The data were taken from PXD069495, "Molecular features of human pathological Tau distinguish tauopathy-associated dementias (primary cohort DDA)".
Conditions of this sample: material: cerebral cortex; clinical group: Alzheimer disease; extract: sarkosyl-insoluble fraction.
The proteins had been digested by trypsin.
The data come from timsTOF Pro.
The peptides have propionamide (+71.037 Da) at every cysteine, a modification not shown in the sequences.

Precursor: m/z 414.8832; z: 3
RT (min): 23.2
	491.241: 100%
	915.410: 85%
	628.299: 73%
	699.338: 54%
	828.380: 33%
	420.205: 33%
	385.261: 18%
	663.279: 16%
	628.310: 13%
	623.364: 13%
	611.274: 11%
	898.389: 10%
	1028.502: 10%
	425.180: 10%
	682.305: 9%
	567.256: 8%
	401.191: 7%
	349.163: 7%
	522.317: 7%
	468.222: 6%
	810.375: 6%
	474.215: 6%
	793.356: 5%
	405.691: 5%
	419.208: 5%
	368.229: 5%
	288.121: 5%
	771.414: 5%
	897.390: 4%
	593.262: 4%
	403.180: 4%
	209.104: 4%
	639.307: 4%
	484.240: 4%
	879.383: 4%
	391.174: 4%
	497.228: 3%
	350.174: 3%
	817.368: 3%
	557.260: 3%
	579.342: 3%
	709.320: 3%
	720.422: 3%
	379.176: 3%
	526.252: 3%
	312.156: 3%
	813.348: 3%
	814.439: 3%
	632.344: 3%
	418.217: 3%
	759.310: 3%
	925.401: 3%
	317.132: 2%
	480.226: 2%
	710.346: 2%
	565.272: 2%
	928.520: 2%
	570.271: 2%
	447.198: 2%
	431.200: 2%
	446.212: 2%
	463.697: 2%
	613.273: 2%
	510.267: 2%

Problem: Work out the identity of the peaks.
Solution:
- y2 +CR, 349.163
- y3 +A, 420.205
- y4 +A, 491.241
- y5 +H, 628.299
- y6 +A, 699.338
- y6²⁺, 350.174
- y7 +E, 828.380
- y8 +S, 915.410
- y9 +L, 1028.502
- y10²⁺ +T, 565.272
- y3-NH3, 403.180
- y4-NH3, 474.215
- y5-NH3, 611.274
- y6-NH3, 682.305
- y7-H2O, 810.375
- y7-H2O²⁺, 405.691
- y8-H2O, 897.390
- y8-NH3, 898.389
- internal-AH, 209.104
- internal-SEA, 288.121
- internal-SEAH, 425.180

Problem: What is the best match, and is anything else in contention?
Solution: {"LTLSEAHAACR": "99%"}